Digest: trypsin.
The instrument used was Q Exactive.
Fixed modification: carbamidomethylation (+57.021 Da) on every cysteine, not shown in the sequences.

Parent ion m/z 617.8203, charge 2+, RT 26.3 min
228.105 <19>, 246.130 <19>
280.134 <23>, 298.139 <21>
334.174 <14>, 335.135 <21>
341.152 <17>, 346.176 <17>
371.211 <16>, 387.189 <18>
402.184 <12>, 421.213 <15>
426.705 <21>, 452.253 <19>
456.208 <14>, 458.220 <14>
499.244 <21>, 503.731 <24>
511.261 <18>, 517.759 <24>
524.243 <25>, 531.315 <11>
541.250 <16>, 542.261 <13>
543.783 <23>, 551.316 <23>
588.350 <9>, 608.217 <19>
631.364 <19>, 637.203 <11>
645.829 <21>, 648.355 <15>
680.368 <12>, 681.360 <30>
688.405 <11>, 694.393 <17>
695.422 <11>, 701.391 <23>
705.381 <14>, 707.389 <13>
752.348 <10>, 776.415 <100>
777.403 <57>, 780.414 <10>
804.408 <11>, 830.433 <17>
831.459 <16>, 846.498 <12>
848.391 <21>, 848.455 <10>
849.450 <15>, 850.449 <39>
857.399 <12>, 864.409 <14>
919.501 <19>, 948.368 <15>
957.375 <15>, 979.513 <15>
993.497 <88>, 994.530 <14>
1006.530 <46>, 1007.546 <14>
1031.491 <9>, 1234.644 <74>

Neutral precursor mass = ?
1233.626 Da, from (m/z − 1.00728) × 2.

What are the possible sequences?
EVSAAPEVSAFK (very strong)

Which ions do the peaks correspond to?
y4: 452.25
y5: 551.32
y6: 680.37
y7: 777.40
y8: 848.46
y9: 919.50
y10: 1006.53
b4: 387.19
b5: 458.22
y8-18: 830.43
b3-18: 298.14
p: 1234.64

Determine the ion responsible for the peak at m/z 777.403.
Assignment for m/z 777.403: y7, i.e. the last 7 residues (PEVSAFK), charge 1+.